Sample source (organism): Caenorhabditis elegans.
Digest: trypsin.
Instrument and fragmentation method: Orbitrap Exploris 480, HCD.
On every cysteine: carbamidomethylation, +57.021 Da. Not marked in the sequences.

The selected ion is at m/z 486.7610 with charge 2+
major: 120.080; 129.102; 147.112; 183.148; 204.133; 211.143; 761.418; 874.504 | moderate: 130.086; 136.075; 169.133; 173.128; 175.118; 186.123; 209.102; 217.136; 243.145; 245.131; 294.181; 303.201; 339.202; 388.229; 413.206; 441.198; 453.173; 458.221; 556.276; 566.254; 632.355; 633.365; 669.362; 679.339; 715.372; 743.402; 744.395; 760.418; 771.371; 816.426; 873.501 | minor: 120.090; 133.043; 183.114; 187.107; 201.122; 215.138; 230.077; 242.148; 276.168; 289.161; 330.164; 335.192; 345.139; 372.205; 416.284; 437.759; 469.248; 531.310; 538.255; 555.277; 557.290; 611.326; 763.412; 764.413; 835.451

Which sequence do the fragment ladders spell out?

Since the precursor at m/z 486.7610 has charge 2+, its neutral mass is 971.507 Da.

Stepping through the y ions from the C-terminus, beginning from water plus a proton (19.018):
y1 147.112: +128.094 = K
y2 294.181: +147.069 = F
y? 764.413: +470.232 = unidentified residues
y? 835.451: +71.038 = A
Subtracting the last y ion from MH+: 137.06 = H

Reading the b ions from the N-terminus, with a proton (1.007) as the start:
b2 209.102: +208.095 = possibly A + H (order not shown)
b4 453.173: +244.071 = possibly D + E, or M(+15.99) + P (order not shown)
b5 566.254: +113.081 = L/I
b6 679.339: +113.085 = L/I
Beyond the last b ion, up to the whole peptide (MH+, less water): 275.17 = possibly F + K (order not shown)

That gives HA<gap 244.071>LLFK; these steps do not settle the rest. Each L may be isoleucine.

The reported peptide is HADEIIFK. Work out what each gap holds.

244.071 = DE (calculated 244.070)
Its calculated mass is 971.508 Da, and the precursor gives 971.507.

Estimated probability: 0.99
Identified fragments:
120.080: immonium F
129.102: y1-H2O
147.112: y1
566.254: b5
130.086: y1-NH3
632.355: y5-NH3
679.339: b6
294.181: y2
209.102: b2
453.173: b4
276.168: y2-H2O
538.255: a5
835.451: y7
764.413: y6